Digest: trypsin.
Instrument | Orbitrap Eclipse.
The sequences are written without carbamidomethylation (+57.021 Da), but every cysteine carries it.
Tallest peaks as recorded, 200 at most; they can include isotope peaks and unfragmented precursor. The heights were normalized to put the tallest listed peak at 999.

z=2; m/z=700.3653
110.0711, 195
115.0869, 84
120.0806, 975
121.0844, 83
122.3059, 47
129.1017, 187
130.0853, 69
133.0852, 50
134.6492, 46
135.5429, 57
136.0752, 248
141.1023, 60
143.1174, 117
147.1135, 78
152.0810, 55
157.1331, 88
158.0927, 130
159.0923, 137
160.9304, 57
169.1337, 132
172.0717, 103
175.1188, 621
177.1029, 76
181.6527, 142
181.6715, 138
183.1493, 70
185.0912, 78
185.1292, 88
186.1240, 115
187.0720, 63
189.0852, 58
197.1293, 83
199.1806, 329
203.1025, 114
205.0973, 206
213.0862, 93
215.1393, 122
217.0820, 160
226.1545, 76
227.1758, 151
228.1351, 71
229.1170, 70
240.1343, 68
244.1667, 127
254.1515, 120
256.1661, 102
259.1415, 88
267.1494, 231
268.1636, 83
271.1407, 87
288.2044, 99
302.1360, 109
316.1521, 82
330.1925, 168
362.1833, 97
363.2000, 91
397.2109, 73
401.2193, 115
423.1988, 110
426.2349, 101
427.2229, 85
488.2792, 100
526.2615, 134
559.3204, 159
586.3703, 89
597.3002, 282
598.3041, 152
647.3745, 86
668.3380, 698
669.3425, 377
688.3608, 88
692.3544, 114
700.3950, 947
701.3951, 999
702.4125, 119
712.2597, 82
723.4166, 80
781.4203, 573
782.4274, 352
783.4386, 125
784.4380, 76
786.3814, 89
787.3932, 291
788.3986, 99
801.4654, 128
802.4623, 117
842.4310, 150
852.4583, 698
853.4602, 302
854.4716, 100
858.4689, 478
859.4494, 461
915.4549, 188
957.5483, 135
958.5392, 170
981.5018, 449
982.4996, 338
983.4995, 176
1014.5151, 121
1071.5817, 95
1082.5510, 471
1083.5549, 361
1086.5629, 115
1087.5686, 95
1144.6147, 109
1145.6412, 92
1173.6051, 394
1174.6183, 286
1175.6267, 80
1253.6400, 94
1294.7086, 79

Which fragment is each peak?
120.0806: Imm-F
121.0844: Imm-F M+1
136.0752: Imm-Y
158.0927: y1-NH3+
175.1188: y1+
177.1029: a2+
205.0973: b2+
256.1661: int. AIA
259.1415: y2-NH3+
302.1360: int. TEA
363.2000: y3+
401.2193: b4-H2O+
526.2615: y4+
597.3002: y5+
598.3041: y5+ M+1
668.3380: y6+
669.3425: y6+ M+1
781.4203: y7+
782.4274: y7+ M+1
852.4583: y8+
853.4602: y8+ M+1
981.5018: y9+
982.4996: y9+ M+1
983.4995: y9+ M+2
1082.5510: y10+
1083.5549: y10+ M+1

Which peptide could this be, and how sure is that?
- FGLTEAIAAYSTR - 0.99

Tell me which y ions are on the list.
y1, y3, y4, y5, y6, y7, y8, y9 and y10.

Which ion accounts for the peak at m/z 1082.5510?
Ion: y10+. m/z: 1082.5510. Corresponds to the last 10 residues (TEAIAAYSTR), charge 1+.

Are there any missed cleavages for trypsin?
None were missed.

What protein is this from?
Conserved protein (Rv3369, O50398), residues 118 to 130.